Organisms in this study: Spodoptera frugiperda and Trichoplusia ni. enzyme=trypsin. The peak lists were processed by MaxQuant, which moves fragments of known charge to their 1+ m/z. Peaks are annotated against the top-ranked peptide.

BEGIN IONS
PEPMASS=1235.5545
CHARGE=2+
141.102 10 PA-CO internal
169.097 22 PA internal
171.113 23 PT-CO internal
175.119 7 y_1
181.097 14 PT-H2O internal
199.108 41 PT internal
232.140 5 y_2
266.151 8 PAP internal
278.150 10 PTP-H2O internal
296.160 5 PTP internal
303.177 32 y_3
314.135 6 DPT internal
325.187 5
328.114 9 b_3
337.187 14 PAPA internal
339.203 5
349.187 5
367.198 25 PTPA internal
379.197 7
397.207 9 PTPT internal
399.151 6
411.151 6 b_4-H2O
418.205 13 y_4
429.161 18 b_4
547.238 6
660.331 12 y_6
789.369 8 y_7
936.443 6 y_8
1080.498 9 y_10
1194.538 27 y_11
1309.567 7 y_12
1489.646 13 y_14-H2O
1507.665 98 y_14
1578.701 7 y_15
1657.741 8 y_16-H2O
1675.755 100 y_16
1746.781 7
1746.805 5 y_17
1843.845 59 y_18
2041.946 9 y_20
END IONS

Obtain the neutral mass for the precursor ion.
From (m/z − 1.00728) × 2 we get 2469.094 Da.

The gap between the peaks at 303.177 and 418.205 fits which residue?
That is a gap of 115.028, so it matches aspartate (D) (residue mass 115.027).

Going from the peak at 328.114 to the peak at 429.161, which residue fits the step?
Peak-to-peak difference 101.047; matches threonine (T), residue mass 101.048.

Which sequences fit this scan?
DDPTPTPAPAPTDNGSFELEDAGR
Certainty: very strong, 99%
Close rivals: none close

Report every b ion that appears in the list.
b3 and b4.

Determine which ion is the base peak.
m/z 1675.755 is identified as y_16, representing the last 16 residues (PAPTDNGSFELEDAGR), charge 1+.

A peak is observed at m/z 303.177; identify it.
m/z 303.177 = y_3; the last 3 residues (AGR), charge 1+.

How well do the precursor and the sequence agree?
m/z calculated: 1235.5539. Resulting error: +0.5 ppm.